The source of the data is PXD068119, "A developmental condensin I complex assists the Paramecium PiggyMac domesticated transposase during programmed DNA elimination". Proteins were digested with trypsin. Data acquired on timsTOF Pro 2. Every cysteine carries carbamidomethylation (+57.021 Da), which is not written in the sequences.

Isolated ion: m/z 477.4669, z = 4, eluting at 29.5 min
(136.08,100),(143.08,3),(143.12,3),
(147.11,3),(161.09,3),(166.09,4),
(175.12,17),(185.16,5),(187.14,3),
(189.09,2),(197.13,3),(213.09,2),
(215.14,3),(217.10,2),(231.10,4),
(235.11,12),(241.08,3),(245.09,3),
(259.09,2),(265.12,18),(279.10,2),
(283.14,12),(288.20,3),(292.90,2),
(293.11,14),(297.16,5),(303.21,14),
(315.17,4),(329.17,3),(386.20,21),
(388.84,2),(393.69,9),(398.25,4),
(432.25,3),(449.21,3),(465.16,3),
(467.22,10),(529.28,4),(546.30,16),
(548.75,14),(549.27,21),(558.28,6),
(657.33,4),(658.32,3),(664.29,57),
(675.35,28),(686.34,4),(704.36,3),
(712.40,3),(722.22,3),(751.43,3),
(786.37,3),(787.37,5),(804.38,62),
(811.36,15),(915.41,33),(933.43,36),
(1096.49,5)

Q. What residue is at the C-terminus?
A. R (arginine).

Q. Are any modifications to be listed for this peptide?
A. Nope.

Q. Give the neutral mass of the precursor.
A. Multiplying (m/z − 1.00728) by 4 gives a neutral mass of 1905.838 Da.

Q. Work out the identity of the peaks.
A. y1 = 175.12, y2 = 303.21, y3 = 432.25, y4 = 546.30, y5 = 675.35, y6 = 804.38, y7 = 933.43, y7^2 = 467.22, y8 = 1096.49, y8^2 = 548.75, b3 = 315.17, b4 = 386.20, b5 = 549.27, b6 = 664.29, b7 = 811.36, y4-17 = 529.28, y5-18 = 657.33, y5-17 = 658.32, y5-18^2 = 329.17, y6-18 = 786.37, y6-18^2 = 393.69, y7-18 = 915.41, b3-18 = 297.16, int. EE-28 = 231.10, int. AY = 235.11, int. EE-18 = 241.08, int. EE = 259.09, int. YE-28 = 265.12, int. YD = 279.10, int. YE = 293.11, imm(Y) = 136.08

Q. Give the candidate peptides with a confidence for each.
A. KADAYDFYEEENEKR [99%]

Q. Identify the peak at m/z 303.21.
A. Peak m/z 303.21 -> y2: the last 2 residues (KR), charge 1+.

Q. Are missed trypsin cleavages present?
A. 2 missed: after K1 and K14.

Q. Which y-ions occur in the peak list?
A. y1, y2, y3, y4, y5, y6, y7 and y8.

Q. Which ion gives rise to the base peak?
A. The signal at m/z 136.08 corresponds to imm(Y), namely the immonium ion of tyrosine.